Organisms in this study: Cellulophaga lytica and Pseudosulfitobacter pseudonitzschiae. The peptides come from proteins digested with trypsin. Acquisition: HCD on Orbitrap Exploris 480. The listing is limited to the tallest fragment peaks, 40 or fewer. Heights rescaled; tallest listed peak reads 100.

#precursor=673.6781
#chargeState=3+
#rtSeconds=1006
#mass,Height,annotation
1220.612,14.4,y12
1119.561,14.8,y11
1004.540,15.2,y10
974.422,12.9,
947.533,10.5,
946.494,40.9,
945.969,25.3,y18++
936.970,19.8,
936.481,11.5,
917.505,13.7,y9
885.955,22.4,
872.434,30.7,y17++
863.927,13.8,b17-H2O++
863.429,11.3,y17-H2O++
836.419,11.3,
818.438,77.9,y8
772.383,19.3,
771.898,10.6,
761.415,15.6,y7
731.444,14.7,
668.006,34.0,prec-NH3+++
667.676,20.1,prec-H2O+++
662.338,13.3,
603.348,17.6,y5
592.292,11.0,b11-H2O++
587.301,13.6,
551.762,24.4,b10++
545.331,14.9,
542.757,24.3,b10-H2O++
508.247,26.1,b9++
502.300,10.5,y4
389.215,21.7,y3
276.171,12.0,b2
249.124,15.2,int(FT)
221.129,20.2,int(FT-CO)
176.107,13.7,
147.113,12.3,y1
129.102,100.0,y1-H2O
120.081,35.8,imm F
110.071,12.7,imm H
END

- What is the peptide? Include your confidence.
  KFTVEGHTDSVGSATLNQK [99%]

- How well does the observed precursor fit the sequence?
  Referenced to the computed m/z of 673.6762, the error is +2.8 ppm.

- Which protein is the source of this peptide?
  OmpA/MotB domain protein (Celly_1243, F0RGP2, Cellulophaga lytica), residues 379 to 397.

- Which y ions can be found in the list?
  y1, y3, y4, y5, y7, y8, y9, y10, y11, y12, y17 and y18.